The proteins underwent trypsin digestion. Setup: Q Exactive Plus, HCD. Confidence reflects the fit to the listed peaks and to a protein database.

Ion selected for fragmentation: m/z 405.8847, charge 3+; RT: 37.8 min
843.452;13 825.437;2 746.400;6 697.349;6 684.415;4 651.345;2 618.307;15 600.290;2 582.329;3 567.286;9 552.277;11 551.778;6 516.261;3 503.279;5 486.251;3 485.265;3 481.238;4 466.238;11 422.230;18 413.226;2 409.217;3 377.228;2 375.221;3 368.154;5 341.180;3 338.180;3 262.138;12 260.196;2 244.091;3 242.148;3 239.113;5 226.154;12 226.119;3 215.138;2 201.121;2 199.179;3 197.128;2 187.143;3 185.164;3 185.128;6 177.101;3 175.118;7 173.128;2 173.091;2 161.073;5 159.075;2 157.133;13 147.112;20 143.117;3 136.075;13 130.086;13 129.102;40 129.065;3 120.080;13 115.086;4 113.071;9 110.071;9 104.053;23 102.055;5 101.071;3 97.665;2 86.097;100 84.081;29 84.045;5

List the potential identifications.
IAGMPKDQIDK, 0.99

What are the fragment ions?
147.11 y1+; 262.14 y2+; 375.22 y3+; 503.28 y4+; 618.31 y5+; 746.40 y6+; 843.45 y7+; 422.23 y7++; 516.26 y9++; 551.78 y10++; 185.13 b2+; 242.15 b3+; 129.10 y1-H2O+; 130.09 y1-NH3+; 485.27 y4-H2O+; 486.25 y4-NH3+; 600.29 y5-H2O+; 825.44 y7-H2O+; 413.23 y7-H2O++; 157.13 a2+; 129.07 internal-AG; 226.15 internal-PK; 244.09 internal-DQ; 341.18 internal-PKD; 697.35 internal-PKDQID; 84.05 immonium Q-NH3; 84.08 immonium K-NH3; 86.10 immonium L/I; 101.07 immonium Q; 104.05 immonium M